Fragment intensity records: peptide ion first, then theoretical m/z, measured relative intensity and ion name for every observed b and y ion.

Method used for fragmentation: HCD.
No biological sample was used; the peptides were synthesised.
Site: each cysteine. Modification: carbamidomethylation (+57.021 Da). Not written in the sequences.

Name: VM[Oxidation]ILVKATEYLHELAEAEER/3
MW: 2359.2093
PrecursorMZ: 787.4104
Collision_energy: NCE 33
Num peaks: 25
175.119 21 y1+
247.111 100 b2+
304.162 41 y2+
360.195 60 b3+
433.204 9 y3+
473.279 26 b4+
504.241 29 y4+
542.257 65 y9++
572.348 11 b5+
598.799 9 y10++
633.284 17 y5+
680.331 12 y11++
704.321 54 y6+
707.892 13 b12++
772.413 21 b13++
817.405 88 y7+
830.894 37 y14++
894.942 73 y15++
944.476 68 y16++
946.448 100 y8+
1001.018 38 y17++
1057.560 47 y18++
1083.506 64 y9+
1196.591 18 y10+
1359.654 13 y11+

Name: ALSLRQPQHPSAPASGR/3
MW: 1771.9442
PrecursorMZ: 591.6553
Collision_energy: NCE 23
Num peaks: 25
175.119 2 y1+
185.128 12 b2+
232.140 2 y2+
371.696 70 y8++
440.225 18 y9++
447.761 4 b8++
487.262 20 y5+
504.254 2 y10++
516.291 86 b9++
552.781 7 y11++
558.299 8 y6+
564.817 5 b10++
608.333 6 b11++
643.852 16 b12++
645.331 13 y7+
669.404 4 b6+
694.861 6 y13++
742.384 100 y8+
751.403 2 y14++
771.413 3 b15++
794.919 25 y15++
799.924 3 b16++
879.443 5 y9+
894.516 28 b8+
1031.574 36 b9+

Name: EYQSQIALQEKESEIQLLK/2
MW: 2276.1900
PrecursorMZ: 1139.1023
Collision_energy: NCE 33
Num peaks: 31
147.113 42 y1+
260.197 63 y2+
293.113 12 b2+
373.281 59 y3+
421.172 68 b3+
501.340 57 y4+
508.204 29 b4+
614.424 51 y5+
636.262 49 b5+
743.466 10 y6+
749.346 63 b6+
764.933 9 y13++
820.384 46 b7+
821.475 12 y14++
830.498 47 y7+
832.394 21 b14++
885.504 9 y15++
929.020 45 y16++
933.468 26 b8+
952.965 9 b16++
959.541 43 y8+
993.049 27 y17++
1009.507 12 b17++
1061.526 11 b9+
1074.581 9 y18++
1087.636 64 y9+
1216.678 80 y10+
1344.737 72 y11+
1457.821 56 y12+
1528.858 100 y13+
1641.942 25 y14+

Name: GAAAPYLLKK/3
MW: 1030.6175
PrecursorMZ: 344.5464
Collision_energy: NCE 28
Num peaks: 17
129.066 28 b2+
136.074 8 imm. Y
147.113 18 y1+
200.103 7 b3+
271.140 2 b4+
275.208 15 y2+
332.723 2 y5++
368.193 2 b5+
381.250 100 y6++
388.292 17 y3+
416.768 13 y7++
452.287 2 y8++
501.376 29 y4+
531.256 1 b6+
664.439 35 y5+
761.492 33 y6+
832.529 1 y7+

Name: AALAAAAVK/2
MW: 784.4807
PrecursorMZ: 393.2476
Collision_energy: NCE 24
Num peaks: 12
143.081 37 b2+
147.113 33 y1+
246.181 6 y2+
256.166 25 b3+
317.218 4 y3+
322.211 41 y7++
388.255 13 y4+
398.240 5 b5+
459.293 55 y5+
530.330 100 y6+
643.414 89 y7+
714.451 11 y8+

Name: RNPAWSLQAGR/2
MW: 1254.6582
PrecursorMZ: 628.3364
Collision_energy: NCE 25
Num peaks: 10
175.119 41 y1+
271.151 53 b2+
303.178 7 y3+
493.264 11 y9++
825.437 33 b7+
953.495 33 b8+
985.521 100 y9+
1024.532 13 b9+
1081.554 34 b10+
1099.564 99 y10+

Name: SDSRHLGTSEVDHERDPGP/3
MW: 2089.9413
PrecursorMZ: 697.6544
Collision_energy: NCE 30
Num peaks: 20
116.071 5 y1+
173.092 2 y2+
270.145 11 y3+
404.191 8 y7++
461.704 3 y8++
535.747 7 b10++
583.258 3 b5+
585.281 3 b11++
619.276 2 y11++
642.794 5 b12++
670.315 5 y6+
698.310 100 y13++
711.324 5 b13++
807.374 5 y7+
911.409 11 b16++
922.401 6 y8+
988.446 5 b18++
1021.470 5 y9+
1070.486 3 b10+
1284.582 4 b12+

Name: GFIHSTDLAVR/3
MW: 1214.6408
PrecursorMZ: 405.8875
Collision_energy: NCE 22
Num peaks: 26
137.597 1 y2++
173.116 6 y3++
175.119 10 y1+
205.097 14 b2+
229.658 11 y4++
274.187 40 y2+
287.171 1 y5++
322.164 1 b6++
345.224 100 y3+
379.677 11 b7++
381.211 1 y7++
436.219 5 b8++
449.741 22 y8++
455.240 5 b4+
458.309 29 y4+
471.738 1 b9++
506.283 74 y9++
542.272 3 b5+
573.336 15 y5+
579.817 2 y10++
643.320 2 b6+
674.383 3 y6+
758.347 53 b7+
761.415 22 y7+
871.431 10 b8+
942.468 1 b9+

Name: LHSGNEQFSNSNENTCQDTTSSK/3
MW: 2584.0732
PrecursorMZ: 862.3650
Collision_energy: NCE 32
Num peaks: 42
147.113 13 y1+
234.145 25 y2+
251.150 50 b2+
319.648 10 b6++
319.653 10 y6++
321.177 37 y3+
338.182 12 b3+
383.678 8 b7++
383.682 8 y7++
422.225 32 y4+
457.212 6 b8++
463.698 9 y8++
500.728 7 b9++
509.247 11 b5+
514.222 6 y9++
523.272 32 y5+
557.749 3 b10++
601.265 12 b11++
635.764 3 y11++
638.289 70 b6+
638.299 70 y6+
722.808 10 b13++
766.348 100 b7+
766.358 100 y7+
830.353 3 b15++
910.369 3 b16++
913.416 43 b8+
926.388 62 y8+
1000.448 15 b9+
1027.436 44 y9+
1114.491 16 b10+
1124.456 15 y20++
1141.479 49 y10+
1201.523 9 b11+
1270.522 20 y11+
1315.566 8 b12+
1384.564 11 y12+
1444.609 7 b13+
1471.597 8 y13+
1558.652 3 b14+
1585.640 3 y14+
1672.672 3 y15+

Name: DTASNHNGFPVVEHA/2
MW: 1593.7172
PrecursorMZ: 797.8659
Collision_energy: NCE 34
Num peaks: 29
217.082 9 b2+
227.114 100 y2+
288.119 3 b3+
356.156 29 y3+
375.151 4 b4+
455.225 17 y4+
472.696 2 b9++
489.194 2 b5+
521.223 7 b10++
553.773 6 y10++
570.757 2 b11++
610.794 3 y11++
626.253 18 b6+
651.346 30 y6+
654.310 5 y12++
689.829 4 y13++
740.296 11 b7+
753.342 4 b14++
797.317 6 b8+
798.414 22 y7+
855.436 9 y8+
944.386 38 b9+
969.479 8 y9+
1041.438 2 b10+
1106.538 5 y10+
1140.507 11 b11+
1220.581 2 y11+
1239.575 6 b12+
1368.618 6 b13+

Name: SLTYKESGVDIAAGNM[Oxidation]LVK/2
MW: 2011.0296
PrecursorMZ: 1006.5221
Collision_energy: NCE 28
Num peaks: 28
147.113 23 y1+
201.123 20 b2+
246.181 20 y2+
302.171 59 b3+
465.234 23 b4+
593.329 21 b5+
677.365 46 y6+
722.372 100 b6+
748.402 54 y7+
774.409 43 y15++
809.404 58 b7+
819.439 86 y8+
827.393 29 b16++
855.940 39 y16++
883.935 20 b17++
906.464 55 y17++
932.523 62 y9+
965.494 57 b9+
1047.550 73 y10+
1080.521 53 b10+
1146.619 11 y11+
1193.605 32 b11+
1203.640 52 y12+
1264.642 23 b12+
1290.672 72 y13+
1335.679 9 b13+
1419.715 58 y14+
1547.810 11 y15+

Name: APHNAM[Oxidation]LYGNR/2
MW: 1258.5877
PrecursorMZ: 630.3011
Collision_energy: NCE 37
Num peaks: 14
169.097 28 b2+
175.119 57 y1+
306.156 59 b3+
346.183 49 y3+
420.199 22 b4+
491.236 11 b5+
509.247 75 y4+
546.256 95 y9++
594.783 28 y10++
622.331 71 y5+
769.366 31 y6+
840.403 57 y7+
954.446 100 y8+
1091.505 35 y9+

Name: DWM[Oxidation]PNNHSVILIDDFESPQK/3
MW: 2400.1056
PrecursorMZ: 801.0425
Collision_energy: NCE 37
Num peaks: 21
147.113 8 y1+
275.171 9 y2+
302.114 25 b2+
372.224 100 y3+
449.149 16 b3+
459.256 50 y4+
499.693 5 b8++
588.299 10 y5+
735.367 15 y6+
850.394 20 y7+
965.421 38 y8+
976.989 3 y17++
998.378 5 b8+
1015.452 4 b17++
1078.505 21 y9+
1097.447 14 b9+
1191.589 15 y10+
1210.531 12 b10+
1304.673 9 y11+
1323.615 5 b11+
1490.774 5 y13+